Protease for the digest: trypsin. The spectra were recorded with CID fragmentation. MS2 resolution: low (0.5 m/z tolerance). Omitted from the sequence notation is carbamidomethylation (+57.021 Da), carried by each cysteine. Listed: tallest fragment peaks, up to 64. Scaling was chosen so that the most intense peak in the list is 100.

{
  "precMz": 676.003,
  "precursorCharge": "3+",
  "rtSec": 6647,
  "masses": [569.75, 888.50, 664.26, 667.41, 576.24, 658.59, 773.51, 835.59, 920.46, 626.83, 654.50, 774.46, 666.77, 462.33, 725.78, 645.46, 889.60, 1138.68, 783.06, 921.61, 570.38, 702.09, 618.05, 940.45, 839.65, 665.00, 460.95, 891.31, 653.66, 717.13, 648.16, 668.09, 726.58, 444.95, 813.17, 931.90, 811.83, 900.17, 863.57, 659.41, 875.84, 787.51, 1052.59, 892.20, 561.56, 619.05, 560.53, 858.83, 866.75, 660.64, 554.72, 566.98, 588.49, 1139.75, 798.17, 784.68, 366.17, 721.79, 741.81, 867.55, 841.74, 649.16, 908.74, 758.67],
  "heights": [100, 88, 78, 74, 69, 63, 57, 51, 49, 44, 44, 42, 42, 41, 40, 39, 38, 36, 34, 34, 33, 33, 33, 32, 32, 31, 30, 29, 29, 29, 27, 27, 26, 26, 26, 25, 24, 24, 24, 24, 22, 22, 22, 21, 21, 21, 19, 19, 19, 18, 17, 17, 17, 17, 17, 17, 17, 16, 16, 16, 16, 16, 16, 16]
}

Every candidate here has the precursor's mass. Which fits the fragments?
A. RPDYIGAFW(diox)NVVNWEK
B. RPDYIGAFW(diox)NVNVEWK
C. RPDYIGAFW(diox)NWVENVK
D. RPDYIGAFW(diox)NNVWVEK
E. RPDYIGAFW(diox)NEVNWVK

Candidate A.

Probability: 90%
Peaks accounted for:
444.95	y7++
460.95	b8++
462.33	y3
569.75	b9++
576.24	y4
626.83	b10++
645.46	b5
717.13	b12-H2O++
725.78	b12++
773.51	b7
783.06	b13++
875.84	b14++
888.50	y7
889.60	y7 iso1
920.46	b8
921.61	b8 iso1
940.45	b15++
1138.68	b9
1139.75	b9 iso1